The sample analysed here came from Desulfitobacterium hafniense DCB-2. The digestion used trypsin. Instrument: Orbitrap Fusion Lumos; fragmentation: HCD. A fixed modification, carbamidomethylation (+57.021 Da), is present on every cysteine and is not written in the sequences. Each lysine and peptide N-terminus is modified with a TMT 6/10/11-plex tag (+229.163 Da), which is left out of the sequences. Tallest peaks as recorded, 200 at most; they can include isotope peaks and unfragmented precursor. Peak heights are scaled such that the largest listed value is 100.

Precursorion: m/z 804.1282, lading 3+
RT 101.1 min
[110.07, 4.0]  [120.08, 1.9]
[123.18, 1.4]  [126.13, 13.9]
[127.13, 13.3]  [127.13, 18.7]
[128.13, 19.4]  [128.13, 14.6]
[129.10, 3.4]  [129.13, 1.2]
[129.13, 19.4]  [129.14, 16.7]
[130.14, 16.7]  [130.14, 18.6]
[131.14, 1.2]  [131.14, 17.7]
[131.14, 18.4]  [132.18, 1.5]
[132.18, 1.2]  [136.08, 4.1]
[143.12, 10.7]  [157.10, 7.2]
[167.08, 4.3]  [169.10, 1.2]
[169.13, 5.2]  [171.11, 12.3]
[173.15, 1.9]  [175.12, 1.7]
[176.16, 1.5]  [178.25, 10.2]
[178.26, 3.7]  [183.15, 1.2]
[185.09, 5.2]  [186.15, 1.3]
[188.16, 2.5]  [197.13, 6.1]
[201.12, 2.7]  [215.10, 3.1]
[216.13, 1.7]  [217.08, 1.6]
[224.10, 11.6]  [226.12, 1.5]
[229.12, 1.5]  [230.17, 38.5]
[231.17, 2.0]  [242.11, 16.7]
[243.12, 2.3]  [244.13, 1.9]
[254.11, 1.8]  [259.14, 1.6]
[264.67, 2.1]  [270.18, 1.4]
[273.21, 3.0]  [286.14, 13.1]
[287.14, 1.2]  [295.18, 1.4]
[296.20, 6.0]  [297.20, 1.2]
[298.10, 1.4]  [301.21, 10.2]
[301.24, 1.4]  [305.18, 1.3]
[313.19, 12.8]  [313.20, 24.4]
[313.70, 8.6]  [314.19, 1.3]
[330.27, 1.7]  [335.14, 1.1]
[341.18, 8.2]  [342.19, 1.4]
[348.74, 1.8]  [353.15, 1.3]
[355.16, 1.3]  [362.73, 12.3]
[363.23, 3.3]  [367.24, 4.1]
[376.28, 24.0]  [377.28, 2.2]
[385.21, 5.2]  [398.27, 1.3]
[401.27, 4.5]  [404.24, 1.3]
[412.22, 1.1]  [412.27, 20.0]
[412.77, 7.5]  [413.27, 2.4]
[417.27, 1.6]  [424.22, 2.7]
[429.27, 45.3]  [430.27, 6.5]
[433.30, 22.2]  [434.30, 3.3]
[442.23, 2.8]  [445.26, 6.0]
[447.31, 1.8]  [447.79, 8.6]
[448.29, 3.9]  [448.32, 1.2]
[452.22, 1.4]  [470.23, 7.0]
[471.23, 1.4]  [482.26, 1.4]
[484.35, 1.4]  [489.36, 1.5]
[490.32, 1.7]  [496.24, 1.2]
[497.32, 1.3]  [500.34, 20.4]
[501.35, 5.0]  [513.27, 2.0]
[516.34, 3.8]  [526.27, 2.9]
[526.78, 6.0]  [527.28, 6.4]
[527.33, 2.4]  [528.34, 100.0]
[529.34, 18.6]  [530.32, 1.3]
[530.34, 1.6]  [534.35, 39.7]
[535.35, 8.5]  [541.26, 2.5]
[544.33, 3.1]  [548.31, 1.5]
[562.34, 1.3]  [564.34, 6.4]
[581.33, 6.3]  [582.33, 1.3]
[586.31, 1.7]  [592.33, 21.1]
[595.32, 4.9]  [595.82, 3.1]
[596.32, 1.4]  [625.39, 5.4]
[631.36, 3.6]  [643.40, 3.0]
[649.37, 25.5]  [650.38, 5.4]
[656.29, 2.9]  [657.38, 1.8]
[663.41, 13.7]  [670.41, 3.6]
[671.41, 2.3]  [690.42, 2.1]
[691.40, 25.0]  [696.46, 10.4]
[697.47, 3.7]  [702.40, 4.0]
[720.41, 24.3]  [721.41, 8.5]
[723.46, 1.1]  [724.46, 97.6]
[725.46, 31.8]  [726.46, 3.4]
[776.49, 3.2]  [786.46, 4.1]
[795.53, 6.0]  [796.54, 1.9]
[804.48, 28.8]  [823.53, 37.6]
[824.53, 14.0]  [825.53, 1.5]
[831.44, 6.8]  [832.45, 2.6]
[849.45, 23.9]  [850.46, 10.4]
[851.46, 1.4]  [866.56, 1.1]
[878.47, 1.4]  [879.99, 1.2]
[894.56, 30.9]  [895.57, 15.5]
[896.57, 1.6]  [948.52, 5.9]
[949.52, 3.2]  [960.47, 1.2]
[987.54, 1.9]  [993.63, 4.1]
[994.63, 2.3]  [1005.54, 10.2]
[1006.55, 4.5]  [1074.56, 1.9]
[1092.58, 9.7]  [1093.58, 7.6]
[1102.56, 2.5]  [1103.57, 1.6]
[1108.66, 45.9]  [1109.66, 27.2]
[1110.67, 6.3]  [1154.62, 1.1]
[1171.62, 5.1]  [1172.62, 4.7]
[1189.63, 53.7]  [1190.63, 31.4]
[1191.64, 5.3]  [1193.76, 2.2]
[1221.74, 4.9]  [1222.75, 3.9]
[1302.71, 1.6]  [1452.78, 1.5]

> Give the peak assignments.
376.28,y1+ +K
433.30,y2+ +G
534.35,y3+ +T
649.37,y4+ +D
720.41,y5+ +A
849.45,y6+ +E
948.52,y7+ +V
1005.54,y8+ +G
1092.58,y9+ +S
1189.63,y10+ +P
595.32,y10++
1302.71,y11+ +I
301.21,b1+ +A
429.27,b2+ +Q
528.34,b3+ +V
625.39,b4+ +P
724.46,b5+ +V
823.53,b6+ +V
894.56,b7+ +A
993.63,b8+ +V
1108.66,b9+ +D
1221.74,b10+ +I
516.34,y3-H2O+
631.36,y4-H2O+
702.40,y5-H2O+
831.44,y6-H2O+
987.54,y8-H2O+
1074.56,y9-H2O+
1171.62,y10-H2O+
586.31,y10-H2O++
273.21,a1+
401.27,a2+
500.34,a3+
696.46,a5+
795.53,a6+
1193.76,a10+
129.10,internal-GV-CO
143.12,internal-VA-CO
157.10,internal-GV
167.08,internal-PS-H2O
169.13,internal-VP-CO
171.11,internal-VA
185.09,internal-PS
197.13,internal-VP
201.12,internal-DI-CO
215.10,internal-VD
217.08,internal-DT
224.10,internal-PSG-H2O
226.12,internal-SGV-H2O
229.12,internal-DI
242.11,internal-PSG
244.13,internal-SGV
270.18,internal-VVA
286.14,internal-AVD
296.20,internal-VPV
341.18,internal-PSGV
367.24,internal-PVVA
385.21,internal-VAVD
470.23,internal-PSGVE
541.26,internal-PSGVEA
581.33,internal-PVVAVD
230.17,cleaved tag
126.13,reporter ion
127.13,reporter ion
127.13,reporter ion
128.13,reporter ion
128.13,reporter ion
129.13,reporter ion
129.13,reporter ion
129.14,reporter ion
130.14,reporter ion
130.14,reporter ion
131.14,reporter ion
131.14,reporter ion
131.14,reporter ion
231.17,cleaved tag M+1
243.12,internal-PSG M+1
287.14,internal-AVD M+1
297.20,internal-VPV M+1
342.19,internal-PSGV M+1
377.28,y1+ M+1
430.27,b2+ M+1
434.30,y2+ M+1
471.23,internal-PSGVE M+1
501.35,a3+ M+1
529.34,b3+ M+1
530.34,b3+ M+2
535.35,y3+ M+1
582.33,internal-PVVAVD M+1
595.82,y10++ M+1
596.32,y10++ M+2
650.38,y4+ M+1
697.47,a5+ M+1
721.41,y5+ M+1
725.46,b5+ M+1
726.46,b5+ M+2
796.54,a6+ M+1
824.53,b6+ M+1
825.53,b6+ M+2
832.45,y6-H2O+ M+1
850.46,y6+ M+1
851.46,y6+ M+2
895.57,b7+ M+1
896.57,b7+ M+2
949.52,y7+ M+1
994.63,b8+ M+1
1006.55,y8+ M+1
1093.58,y9+ M+1
1109.66,b9+ M+1
1110.67,b9+ M+2
1172.62,y10-H2O+ M+1
1190.63,y10+ M+1
1191.64,y10+ M+2
1222.75,b10+ M+1

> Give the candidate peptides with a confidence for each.
AQVPVVAVDIPSGVEADTGK [99%]

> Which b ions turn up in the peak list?
b1, b2, b3, b4, b5, b6, b7, b8, b9 and b10.

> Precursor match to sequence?
theoretical_mz=804.1246; error=+4.4 ppm.